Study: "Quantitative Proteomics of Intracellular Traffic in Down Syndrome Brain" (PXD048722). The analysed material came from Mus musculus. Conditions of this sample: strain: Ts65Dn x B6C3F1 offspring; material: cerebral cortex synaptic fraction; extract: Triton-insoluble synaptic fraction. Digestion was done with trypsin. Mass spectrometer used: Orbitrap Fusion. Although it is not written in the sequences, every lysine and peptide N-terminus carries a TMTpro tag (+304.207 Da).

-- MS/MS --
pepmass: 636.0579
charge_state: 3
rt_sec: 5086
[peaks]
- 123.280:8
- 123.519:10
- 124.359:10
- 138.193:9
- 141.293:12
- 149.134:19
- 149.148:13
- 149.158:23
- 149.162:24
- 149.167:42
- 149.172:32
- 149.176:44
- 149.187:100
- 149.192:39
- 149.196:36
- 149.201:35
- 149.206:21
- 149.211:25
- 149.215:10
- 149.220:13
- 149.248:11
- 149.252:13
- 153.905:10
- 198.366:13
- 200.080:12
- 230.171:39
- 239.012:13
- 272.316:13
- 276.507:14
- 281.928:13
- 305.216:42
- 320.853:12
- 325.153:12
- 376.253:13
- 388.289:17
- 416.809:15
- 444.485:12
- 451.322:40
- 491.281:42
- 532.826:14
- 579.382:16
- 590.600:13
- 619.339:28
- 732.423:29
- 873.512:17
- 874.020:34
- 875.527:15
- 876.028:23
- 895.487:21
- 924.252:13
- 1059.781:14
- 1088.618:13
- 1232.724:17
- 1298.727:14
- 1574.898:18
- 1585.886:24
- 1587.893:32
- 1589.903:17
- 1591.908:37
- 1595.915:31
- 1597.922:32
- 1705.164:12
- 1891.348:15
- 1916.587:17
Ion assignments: 451.322 y1 +K, 579.382 y2 +Q, 376.253 b1 +A, 491.281 b2 +D, 619.339 b3 +Q, 732.423 b4 +L, 895.487 b5 +Y, 305.216 intact tag
Candidate: ADQLYKQK
Probability correct: 90%
PTMs: only the fixed ones
Calculated mass: 1905.1505 Da
Precursor mass error: +0.7 ppm
Matched intensity: 17%
Bond coverage: 7 of 7
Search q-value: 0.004
Observed mass: 1905.152 Da
Order taken from the database: none